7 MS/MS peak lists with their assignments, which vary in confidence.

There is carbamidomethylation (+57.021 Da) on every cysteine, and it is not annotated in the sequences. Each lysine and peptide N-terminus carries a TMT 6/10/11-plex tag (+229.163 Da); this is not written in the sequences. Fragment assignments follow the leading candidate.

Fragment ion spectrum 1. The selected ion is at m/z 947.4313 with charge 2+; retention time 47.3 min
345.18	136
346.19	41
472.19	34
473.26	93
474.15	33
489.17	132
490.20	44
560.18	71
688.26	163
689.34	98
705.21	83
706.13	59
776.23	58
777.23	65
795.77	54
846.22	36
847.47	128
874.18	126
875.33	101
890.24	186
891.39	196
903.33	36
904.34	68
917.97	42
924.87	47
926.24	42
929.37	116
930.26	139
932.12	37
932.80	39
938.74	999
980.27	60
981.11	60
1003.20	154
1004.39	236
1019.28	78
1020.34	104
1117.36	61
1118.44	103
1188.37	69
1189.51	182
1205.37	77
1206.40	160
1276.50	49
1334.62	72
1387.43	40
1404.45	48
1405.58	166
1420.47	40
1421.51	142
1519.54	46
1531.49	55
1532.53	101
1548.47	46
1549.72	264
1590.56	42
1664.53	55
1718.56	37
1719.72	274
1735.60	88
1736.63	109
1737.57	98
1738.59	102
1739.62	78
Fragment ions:
345.18 b1
472.19 y4-NH3
473.26 b2
474.15 b2 iso1
489.17 y4
490.20 y4 iso1
560.18 b3
688.26 y6-NH3
705.21 y6
776.23 y7
847.47 a5
875.33 b5
890.24 y8
938.74 precursor-H2O 2+
1004.39 b6
1019.28 y9
1118.44 b7
1188.37 y10-NH3
1189.51 b8
1205.37 y10
1276.50 b9
1334.62 y11
1387.43 b10-H2O
1404.45 y12-NH3
1405.58 b10
1421.51 y12
1519.54 b11
1532.53 y13-NH3
1549.72 y13
1590.56 b12
1719.72 b13
Proposed peptide: DQSQ(+0.98)WENASENAER (confidence 0.50); alternatively DQSQWEN(+0.98)ASENAER (confidence 0.35)
From protein: Activity-dependent neuroprotector homeobox protein (Adnp, Q9Z103) | Position in protein: 1049-1062

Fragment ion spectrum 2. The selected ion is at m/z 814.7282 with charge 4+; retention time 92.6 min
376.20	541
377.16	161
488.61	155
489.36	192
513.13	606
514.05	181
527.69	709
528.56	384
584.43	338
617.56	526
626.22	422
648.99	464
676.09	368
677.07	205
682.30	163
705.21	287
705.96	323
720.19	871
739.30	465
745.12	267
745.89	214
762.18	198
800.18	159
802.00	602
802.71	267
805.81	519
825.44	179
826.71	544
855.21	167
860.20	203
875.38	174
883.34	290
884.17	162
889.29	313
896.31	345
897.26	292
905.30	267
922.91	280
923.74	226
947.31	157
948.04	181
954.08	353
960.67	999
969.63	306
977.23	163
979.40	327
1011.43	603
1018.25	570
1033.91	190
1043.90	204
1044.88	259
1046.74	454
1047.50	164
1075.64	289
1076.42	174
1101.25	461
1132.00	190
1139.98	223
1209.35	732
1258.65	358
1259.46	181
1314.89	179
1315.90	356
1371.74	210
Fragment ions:
376.20 y1
377.16 y1 iso1
513.13 y2
514.05 y2 iso1
626.22 y3
739.30 y4
855.21 b6
860.20 y13 2+
889.29 b14 2+
954.08 b15 2+
960.67 b24 3+
1018.25 b16 2+
1046.74 b17 2+
1209.35 b20 2+
1258.65 b21 2+
1371.74 b23 2+
Proposed peptide: GIEVVQLNLSRPIEEQGPLDVIIHK as its M+1 isotope (confidence 0.99)
Theoretical neutral mass: 3253.8804 Da | Bond coverage: 11 of 24 | From protein: Inositol-tetrakisphosphate 1-kinase (Itpk1, Q8BYN3) | Position in protein: 35-59

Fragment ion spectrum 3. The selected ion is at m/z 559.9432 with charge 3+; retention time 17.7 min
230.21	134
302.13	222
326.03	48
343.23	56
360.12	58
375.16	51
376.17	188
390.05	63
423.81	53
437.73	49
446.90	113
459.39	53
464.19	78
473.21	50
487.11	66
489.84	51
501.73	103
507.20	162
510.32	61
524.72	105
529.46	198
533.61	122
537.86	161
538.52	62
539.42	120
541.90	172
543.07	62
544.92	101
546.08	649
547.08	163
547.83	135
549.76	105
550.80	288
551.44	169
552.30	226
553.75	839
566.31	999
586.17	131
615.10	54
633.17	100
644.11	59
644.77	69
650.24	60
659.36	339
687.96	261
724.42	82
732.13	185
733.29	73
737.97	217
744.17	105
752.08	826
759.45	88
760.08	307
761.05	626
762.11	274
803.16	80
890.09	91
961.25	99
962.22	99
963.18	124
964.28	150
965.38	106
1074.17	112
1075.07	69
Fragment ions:
302.13 b3 2+
343.23 y3-NH3
360.12 y3
390.05 b1
437.73 b6 2+
473.21 b7 2+
501.73 b8 2+
537.86 y10 2+
546.08 y4
547.08 y4 iso1
553.75 precursor-H2O 3+
566.31 b9 2+
659.36 b10 2+
687.96 b11 2+
752.08 b12 2+
759.45 a5
Proposed peptide: CGRPSSAGEWGQR as its M+1 isotope (confidence 0.99)
Theoretical neutral mass: 1675.8052 Da | Bond coverage: 9 of 12 | From protein: Semaphorin-6B (Sema6b, O54951) | Position in protein: 487-499

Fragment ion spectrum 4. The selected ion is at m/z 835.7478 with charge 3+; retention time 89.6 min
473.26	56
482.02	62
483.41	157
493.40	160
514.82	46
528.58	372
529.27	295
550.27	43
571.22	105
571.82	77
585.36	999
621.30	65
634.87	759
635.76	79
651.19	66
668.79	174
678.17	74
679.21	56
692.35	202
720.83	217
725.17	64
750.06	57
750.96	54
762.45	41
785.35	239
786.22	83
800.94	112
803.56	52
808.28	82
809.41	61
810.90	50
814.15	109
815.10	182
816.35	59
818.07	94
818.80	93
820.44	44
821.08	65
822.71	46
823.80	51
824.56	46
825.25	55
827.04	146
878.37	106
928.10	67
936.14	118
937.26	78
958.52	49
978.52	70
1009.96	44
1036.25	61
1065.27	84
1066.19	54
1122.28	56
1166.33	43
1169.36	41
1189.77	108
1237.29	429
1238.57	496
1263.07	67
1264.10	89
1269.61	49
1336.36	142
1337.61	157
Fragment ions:
482.02 b2
493.40 b6 2+
528.58 b7 2+
550.27 y4
585.36 b8 2+
634.87 b9 2+
651.19 y5
668.79 y12 2+
678.17 b4
692.35 b10 2+
720.83 b11 2+
725.17 y13 2+
750.06 y6
785.35 b12 2+
814.15 b13 2+
825.25 b5
878.37 b14 2+
936.14 y8
937.26 y8 iso1
978.52 b16 2+
1065.27 y9
1066.19 y9 iso1
1122.28 y10
1169.36 b8
1237.29 y11
1336.36 y12
Proposed peptide: DHPVFCALVN(+0.98)GEGEVTDFLR (confidence 0.98)
Theoretical neutral mass: 2504.2209 Da | Bond coverage: 14 of 19 | From protein: Transcription elongation factor SPT6 (Supt6h, Q62383) | Position in protein: 791-810

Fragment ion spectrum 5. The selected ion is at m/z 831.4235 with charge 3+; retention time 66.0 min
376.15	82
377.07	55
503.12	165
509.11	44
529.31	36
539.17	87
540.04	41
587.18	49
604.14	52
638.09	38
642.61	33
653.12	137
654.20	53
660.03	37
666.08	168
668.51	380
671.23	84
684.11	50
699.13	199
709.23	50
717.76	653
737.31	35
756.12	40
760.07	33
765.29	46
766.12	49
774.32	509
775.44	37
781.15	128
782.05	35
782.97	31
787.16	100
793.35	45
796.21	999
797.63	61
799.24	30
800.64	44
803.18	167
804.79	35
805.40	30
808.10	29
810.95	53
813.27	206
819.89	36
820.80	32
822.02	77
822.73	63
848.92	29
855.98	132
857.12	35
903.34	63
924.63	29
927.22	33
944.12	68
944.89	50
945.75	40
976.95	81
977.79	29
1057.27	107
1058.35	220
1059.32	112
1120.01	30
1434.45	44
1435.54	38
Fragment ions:
376.15 y1
539.17 y2
540.04 y2 iso1
653.12 y3
654.20 y3 iso1
668.51 b11 2+
671.23 y9 2+
717.76 b12 2+
774.32 b13 2+
781.15 y4
782.05 y4 iso1
855.98 b14 2+
927.22 y5-NH3
976.95 b16 2+
1057.27 y6
1058.35 b17 2+
1434.45 b12
1435.54 b12 iso1
Proposed peptide: GQGTFDGEENAVLYQNYK as its M+1 isotope (confidence 0.90)
Theoretical neutral mass: 2490.2433 Da | Bond coverage: 8 of 17 | From protein: Rho guanine nucleotide exchange factor 26 (Arhgef26, D3YYY8) | Position in protein: 365-382

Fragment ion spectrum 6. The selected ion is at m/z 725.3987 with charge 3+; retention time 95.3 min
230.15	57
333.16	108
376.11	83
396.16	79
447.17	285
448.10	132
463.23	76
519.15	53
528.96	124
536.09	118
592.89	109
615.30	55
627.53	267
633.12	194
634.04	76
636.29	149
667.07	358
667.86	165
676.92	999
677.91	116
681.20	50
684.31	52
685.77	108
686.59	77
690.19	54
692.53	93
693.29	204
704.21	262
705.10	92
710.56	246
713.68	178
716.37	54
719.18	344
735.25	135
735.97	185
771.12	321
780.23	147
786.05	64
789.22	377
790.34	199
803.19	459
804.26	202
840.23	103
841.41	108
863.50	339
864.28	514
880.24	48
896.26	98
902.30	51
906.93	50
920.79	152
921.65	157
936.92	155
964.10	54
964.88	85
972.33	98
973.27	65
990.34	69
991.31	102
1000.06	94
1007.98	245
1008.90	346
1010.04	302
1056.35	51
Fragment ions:
333.16 y3
519.15 y5
592.89 b9 2+
633.12 y6
634.04 y6 iso1
636.29 b10 2+
676.92 b11-H2O 2+
685.77 b11 2+
690.19 b4
693.29 y14 2+
704.21 y7
705.10 y7 iso1
719.18 precursor-H2O 3+
735.25 b12 2+
771.12 b13 2+
789.22 b5
790.34 b5 iso1
803.19 y8
804.26 y8 iso1
863.50 y17 2+
902.30 y9
920.79 b16 2+
964.88 b17 2+
1000.06 b18 2+
1056.35 b8
Proposed peptide: FALEVPGLQSVVANDASAR as its M+1 isotope (confidence 0.99)
Theoretical neutral mass: 2172.1742 Da | Bond coverage: 13 of 18 | From protein: tRNA (guanine(26)-N(2))-dimethyltransferase (Trmt1, Q3TX08) | Position in protein: 169-187

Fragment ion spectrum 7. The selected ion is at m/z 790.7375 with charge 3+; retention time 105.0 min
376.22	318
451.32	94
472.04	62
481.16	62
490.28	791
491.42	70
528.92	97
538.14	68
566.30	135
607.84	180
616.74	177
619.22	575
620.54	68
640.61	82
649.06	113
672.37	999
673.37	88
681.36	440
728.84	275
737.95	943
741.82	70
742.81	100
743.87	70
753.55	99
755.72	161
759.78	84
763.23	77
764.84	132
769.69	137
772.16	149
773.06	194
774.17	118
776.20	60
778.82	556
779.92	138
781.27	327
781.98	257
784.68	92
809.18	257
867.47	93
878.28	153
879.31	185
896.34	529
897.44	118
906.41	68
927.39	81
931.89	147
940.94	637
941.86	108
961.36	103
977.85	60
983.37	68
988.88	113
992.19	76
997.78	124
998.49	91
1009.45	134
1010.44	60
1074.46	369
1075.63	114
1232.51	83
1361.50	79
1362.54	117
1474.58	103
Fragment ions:
376.22 y1
481.16 b6 2+
490.28 y2
491.42 y2 iso1
566.30 b8 2+
607.84 b9-H2O 2+
616.74 b9 2+
619.22 y3
620.54 y8 2+
649.06 y9 2+
672.37 b10-H2O 2+
681.36 b10 2+
728.84 b11-H2O 2+
737.95 b11 2+
755.72 y11 2+
781.27 b12 2+
784.68 precursor-H2O 3+
867.47 b13-H2O 2+
878.28 y5-H2O
879.31 y5-NH3
896.34 y5
897.44 y5 iso1
931.89 b14-H2O 2+
940.94 b14 2+
961.36 b6
977.85 y15 2+
988.88 b15-H2O 2+
997.78 b15 2+
1009.45 y6
1010.44 y6 iso1
1074.46 b7
1075.63 b7 iso1
1232.51 b9
1361.50 b10
1474.58 b11
Proposed peptide: WNTDNTLGTEISW(+3.99)ENK (confidence 0.90)
Theoretical neutral mass: 2369.1905 Da | Bond coverage: 12 of 15 | From protein: Non-selective voltage-gated ion channel VDAC3 (Vdac3, Q60931) | Position in protein: 75-90

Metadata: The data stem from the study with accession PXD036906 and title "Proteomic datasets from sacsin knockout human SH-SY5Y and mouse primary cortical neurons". The sample was prepared from Mus musculus. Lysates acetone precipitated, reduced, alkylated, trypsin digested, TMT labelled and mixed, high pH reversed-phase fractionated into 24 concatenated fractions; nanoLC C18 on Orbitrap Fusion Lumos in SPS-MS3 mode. The sample was digested using trypsin. Which fragmentation method? CID. Fragment m/z values are accurate only to about 0.5.